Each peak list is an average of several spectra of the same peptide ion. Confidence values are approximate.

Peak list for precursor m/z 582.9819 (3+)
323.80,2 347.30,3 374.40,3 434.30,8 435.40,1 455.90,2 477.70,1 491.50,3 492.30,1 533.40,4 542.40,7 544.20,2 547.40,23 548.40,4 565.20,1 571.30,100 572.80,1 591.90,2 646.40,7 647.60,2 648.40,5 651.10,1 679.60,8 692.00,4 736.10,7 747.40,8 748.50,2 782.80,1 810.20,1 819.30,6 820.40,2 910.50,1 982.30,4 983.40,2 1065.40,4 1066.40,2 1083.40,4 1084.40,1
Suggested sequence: EFLGDKFYTVISSLK [0.99]
Chemical formula: C83H127N17O24; Share of listed intensity explained: 37%; Protein match: Ovotransferrin (P02789); Location: 674-688; Order taken from the database: E1-L3, G4-F7, S13-K15
Peak labels: 347.30 -> y3 | 374.40 -> y7++ | 434.30 -> y4 | 435.40 -> y4 isotope | 455.90 -> y8++ | 542.40 -> b9-H2O++ | 547.40 -> y5 | 548.40 -> y5 isotope | 591.90 -> b10-H2O++ | 646.40 -> y6 | 647.60 -> y6 isotope | 648.40 -> b11-H2O++ | 679.60 -> y12++ | 692.00 -> b12-H2O++ | 747.40 -> y7 | 748.50 -> y7 isotope

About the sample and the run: Sample source (organism): Gallus gallus. Spectra were acquired by CID fragmentation. Fragments were measured at unit resolution, so match them within 0.5 m/z.